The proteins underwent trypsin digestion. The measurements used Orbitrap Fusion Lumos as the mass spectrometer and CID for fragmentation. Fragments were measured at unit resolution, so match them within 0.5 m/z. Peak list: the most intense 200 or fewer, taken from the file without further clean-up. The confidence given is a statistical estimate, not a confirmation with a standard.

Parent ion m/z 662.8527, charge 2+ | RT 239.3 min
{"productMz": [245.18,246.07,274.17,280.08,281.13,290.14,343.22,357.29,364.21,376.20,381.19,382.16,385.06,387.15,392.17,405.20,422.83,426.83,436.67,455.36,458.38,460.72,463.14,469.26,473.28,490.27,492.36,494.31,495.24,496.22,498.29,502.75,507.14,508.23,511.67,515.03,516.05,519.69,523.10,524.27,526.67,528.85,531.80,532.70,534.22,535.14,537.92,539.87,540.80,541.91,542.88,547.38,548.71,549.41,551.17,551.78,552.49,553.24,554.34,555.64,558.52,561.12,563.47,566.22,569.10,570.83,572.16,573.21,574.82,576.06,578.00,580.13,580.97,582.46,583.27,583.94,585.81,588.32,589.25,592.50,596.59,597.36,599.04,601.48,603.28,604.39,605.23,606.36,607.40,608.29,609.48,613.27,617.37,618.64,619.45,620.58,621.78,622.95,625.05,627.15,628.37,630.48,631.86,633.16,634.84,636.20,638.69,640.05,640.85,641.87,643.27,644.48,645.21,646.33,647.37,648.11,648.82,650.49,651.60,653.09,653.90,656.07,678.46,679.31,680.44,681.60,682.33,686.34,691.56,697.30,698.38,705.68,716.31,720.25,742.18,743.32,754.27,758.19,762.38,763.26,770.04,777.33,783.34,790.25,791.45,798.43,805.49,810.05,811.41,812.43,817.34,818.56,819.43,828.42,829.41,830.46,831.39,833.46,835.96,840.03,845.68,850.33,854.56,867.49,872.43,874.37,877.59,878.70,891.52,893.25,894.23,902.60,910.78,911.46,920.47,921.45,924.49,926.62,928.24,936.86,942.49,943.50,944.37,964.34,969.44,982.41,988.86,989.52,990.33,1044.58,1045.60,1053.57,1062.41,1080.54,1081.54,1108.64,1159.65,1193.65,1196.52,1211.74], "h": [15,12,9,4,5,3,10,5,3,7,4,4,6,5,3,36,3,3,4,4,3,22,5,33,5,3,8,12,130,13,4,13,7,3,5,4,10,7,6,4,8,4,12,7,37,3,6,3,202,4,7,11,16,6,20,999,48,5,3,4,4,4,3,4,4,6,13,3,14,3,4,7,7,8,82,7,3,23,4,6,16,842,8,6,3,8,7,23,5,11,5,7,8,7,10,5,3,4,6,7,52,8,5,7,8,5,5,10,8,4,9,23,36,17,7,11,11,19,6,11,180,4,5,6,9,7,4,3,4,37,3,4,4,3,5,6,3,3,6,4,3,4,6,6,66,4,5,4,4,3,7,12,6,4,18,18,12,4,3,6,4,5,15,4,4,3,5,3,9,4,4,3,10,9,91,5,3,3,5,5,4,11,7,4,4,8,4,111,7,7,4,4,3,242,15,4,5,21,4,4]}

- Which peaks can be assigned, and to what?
  405.20: y3 +C(cam)IL
534.22: y4 +E
697.30: y5 +Y
628.37: b4
791.45: b5 +Y
920.47: b6 +E
1080.54: b7 +C(cam)
1193.65: b8 +I
653.90: prec-H2O^2+
535.14: y4 isotope
698.38: y5 isotope
921.45: b6 isotope
1081.54: b7 isotope

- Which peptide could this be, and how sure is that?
  (tmt)-LDGLYEC(cam)IL
Probability: 99%

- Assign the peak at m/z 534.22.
  Assignment for m/z 534.22: y4, i.e. the last 4 residues (ECIL), charge 1+.

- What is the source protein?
  Succinate dehydrogenase [ubiquinone] iron-sulfur subunit, mitochondrial (Sdhb, P21913), residues 182 to 190 (shared; other genes: 1).